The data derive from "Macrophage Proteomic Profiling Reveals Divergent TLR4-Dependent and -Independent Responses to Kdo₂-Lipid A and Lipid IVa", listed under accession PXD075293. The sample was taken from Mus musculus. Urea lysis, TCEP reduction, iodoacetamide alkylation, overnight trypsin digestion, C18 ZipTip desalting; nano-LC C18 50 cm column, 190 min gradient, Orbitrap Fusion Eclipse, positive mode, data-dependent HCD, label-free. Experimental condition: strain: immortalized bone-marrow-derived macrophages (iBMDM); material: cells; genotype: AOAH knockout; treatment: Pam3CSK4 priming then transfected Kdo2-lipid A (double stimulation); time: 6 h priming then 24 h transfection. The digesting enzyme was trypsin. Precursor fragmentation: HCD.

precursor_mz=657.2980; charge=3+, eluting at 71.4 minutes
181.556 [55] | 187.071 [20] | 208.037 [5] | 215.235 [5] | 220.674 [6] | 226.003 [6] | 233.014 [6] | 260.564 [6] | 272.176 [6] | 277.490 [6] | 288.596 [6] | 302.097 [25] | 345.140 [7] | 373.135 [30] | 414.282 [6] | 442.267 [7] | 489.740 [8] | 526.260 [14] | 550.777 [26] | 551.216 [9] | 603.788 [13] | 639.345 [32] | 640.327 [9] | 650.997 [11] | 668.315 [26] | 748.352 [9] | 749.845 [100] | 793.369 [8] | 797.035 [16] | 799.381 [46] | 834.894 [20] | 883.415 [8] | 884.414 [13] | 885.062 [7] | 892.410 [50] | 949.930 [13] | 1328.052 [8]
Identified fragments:
187.071	b2
302.097	b3
345.140	a4
373.135	b4
489.740	y8^2
551.216	y4
603.788	y10^2
668.315	y11^2
749.845	y12^2
799.381	y13^2
834.894	y14^2
883.415	y15-H2O^2
892.410	y15^2
949.930	y16^2
Proposed peptide: ADDAVYELDGKELC(cam)SER
Match confidence: 99%
Competing matches: none
PTMs: carbamidomethylation on C14
Formula: C81H128N22O33S
Calculated mass: 1968.8735 Da
Precursor mass error: -0.7 ppm
Intensity explained: 58%
Precursor neutral mass: 1968.872 Da